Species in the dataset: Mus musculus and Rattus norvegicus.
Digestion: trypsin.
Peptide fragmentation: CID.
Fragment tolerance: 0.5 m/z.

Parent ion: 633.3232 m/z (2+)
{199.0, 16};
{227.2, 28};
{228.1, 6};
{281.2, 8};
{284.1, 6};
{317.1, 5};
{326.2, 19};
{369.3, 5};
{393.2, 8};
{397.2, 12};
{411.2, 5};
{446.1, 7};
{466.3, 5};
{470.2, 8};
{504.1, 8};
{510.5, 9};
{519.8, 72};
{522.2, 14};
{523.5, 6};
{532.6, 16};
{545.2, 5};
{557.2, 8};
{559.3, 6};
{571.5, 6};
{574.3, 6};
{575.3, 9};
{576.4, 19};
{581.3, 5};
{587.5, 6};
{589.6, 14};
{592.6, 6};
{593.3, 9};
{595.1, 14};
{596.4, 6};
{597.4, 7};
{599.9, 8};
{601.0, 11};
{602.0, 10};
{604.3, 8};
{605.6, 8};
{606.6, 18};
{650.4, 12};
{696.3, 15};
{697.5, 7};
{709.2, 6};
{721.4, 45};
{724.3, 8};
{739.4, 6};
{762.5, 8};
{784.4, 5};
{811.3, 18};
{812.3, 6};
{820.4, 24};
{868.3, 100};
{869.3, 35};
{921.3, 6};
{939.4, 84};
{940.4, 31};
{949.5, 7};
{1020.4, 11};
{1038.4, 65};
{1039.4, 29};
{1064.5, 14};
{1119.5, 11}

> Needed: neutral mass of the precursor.
Subtract 1.00728 from the m/z and multiply the result by 2: 1264.632 Da.

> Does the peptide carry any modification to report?
No modifications to list.

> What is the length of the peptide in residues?
It contains 11 residues.

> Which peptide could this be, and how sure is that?
SNDEVAKEFVK
Confidence: very high

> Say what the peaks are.
317.1: b3 | 326.2: y5²⁺ | 393.2: y3 | 446.1: b4 | 466.3: y8-H2O²⁺ | 522.2: y4 | 545.2: b5 | 650.4: y5 | 721.4: y6 | 820.4: y7 | 949.5: y8 | 1020.4: b9 | 1064.5: y9 | 1119.5: b10

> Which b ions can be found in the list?
b3, b4, b5, b9 and b10.

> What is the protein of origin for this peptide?
Protein unc-13 homolog A (Unc13a, Q4KUS2, Mus musculus), residues 1685 to 1695 (other genes whose proteins hold it: 1).

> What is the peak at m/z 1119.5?
The peak at m/z 1119.5 is the ion b10, which here means the first 10 residues (SNDEVAKEFV), charge 1+.